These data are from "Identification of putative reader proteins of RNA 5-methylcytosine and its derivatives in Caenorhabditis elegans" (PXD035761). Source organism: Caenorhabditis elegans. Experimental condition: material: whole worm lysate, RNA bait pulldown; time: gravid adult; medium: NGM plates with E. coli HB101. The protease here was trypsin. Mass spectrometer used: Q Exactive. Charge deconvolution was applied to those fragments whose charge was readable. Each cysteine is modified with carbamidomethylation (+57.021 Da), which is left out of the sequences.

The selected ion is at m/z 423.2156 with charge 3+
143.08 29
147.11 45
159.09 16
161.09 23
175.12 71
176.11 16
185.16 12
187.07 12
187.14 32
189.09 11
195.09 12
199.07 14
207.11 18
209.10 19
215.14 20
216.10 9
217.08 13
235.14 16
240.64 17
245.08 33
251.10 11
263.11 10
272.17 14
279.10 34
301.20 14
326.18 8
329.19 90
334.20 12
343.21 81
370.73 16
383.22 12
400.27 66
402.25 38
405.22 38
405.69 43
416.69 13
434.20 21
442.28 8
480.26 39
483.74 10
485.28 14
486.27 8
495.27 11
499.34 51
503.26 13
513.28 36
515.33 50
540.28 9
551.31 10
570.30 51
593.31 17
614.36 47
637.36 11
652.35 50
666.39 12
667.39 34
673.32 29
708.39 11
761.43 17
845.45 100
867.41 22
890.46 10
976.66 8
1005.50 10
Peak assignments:
mz,ion
147.11,y1 +K
400.27,y3 +PR
499.34,y4 +V
614.36,y5 +D
761.43,y6 +F
890.46,y7 +E
1005.50,y8 +D
503.26,y8(2+)
235.14,a2
Proposed peptide: VYDEFDVPRK [very high]
Modified residues: none; Explained intensity: 17%; Bonds covered: 7 of 9; From protein: FIP (Fungus-Induced Protein) Related (CELE_ZK813.3, Q23604); Order taken from the database: V1-Y2, P8-R9